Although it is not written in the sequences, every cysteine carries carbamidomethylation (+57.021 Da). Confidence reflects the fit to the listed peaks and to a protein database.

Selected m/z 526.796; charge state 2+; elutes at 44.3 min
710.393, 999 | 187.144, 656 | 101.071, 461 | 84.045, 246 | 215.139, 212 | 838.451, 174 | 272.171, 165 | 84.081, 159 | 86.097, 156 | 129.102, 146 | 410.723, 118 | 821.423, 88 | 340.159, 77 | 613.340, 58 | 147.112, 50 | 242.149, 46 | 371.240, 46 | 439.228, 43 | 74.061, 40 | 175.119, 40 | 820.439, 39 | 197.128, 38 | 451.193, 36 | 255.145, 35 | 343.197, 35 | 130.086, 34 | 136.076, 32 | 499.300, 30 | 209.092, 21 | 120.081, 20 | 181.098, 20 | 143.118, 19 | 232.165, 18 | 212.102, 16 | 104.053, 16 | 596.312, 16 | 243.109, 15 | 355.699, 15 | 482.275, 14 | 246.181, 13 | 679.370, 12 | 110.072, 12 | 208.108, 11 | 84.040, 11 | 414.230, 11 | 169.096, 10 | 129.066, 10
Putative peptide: TLQPNQVPR - very high
PTMs: none
Chemical formula: C45H77N15O14
Share of listed intensity explained: 82%
Termini: one end was not made by the enzyme
Explained peaks: y(1) 175.119, y(2) 272.171, y(3) 371.240, y(4) 499.300, y(5) 613.340, y(6) 710.393, y(6) 2+ 355.699, y(7) 838.451, b(2) 215.139, b(3) 343.197, y(2)-NH3 255.145, y(4)-NH3 482.275, y(5)-NH3 596.312, y(7)-NH3 821.423, b(2)-H2O 197.128, a(1) 74.061, a(2) 187.144, internal-PN 212.102, internal-LQ 242.149, internal-NQ 243.109, internal-QPN 340.159, internal-PNQV 439.228, imm Q-NH3 84.045, imm L/I 86.097, imm Q 101.071

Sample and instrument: Peptides were produced with trypsin as the protease. Mass spectrometer: Q Exactive Plus.